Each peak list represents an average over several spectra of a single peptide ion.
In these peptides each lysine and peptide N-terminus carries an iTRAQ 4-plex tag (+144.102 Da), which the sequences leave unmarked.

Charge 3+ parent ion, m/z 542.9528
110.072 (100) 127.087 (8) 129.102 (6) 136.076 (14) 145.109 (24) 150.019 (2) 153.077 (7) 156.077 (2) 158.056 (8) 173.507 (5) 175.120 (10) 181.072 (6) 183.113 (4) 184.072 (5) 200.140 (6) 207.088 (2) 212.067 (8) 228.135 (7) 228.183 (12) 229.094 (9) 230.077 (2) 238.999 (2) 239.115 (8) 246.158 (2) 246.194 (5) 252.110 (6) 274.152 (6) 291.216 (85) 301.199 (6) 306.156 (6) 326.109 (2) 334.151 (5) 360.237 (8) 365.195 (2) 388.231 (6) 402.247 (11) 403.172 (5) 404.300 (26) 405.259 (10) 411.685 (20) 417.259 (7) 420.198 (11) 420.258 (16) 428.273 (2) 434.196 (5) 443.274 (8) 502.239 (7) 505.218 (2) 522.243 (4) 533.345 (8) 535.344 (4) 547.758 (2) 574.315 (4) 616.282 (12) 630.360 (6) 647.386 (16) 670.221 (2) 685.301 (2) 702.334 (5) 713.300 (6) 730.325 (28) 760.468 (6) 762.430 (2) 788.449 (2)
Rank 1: ENNNNHINIEK
Certainty: high, 99%
Modifications: only the fixed ones | Monoisotopic mass: 1625.8365 Da | Explained intensity: 59% | Bond coverage: 9 of 10 | Protein: Uncharacterized protein MAL13P1.304 (MAL13P1.304, Q8ID94) | Protein's organism: Plasmodium falciparum
Annotated peaks: 110.072 imm(H); 145.109 intact tag; 200.140 int IN-CO; 228.135 int IN; 229.094 int NN; 246.158 a1; 252.110 int NH; 274.152 b1; 291.216 y1; 365.195 int NHI; 402.247 y2-H2O; 420.258 y2; 434.196 b6++; 502.239 b3; 533.345 y3; 547.758 b8++; 616.282 b4; 630.360 y4-NH3; 647.386 y4; 702.334 a5; 713.300 b5-NH3; 730.325 b5; 760.468 y5

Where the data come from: Biological source: Plasmodium falciparum. Ion dissociation was performed by HCD.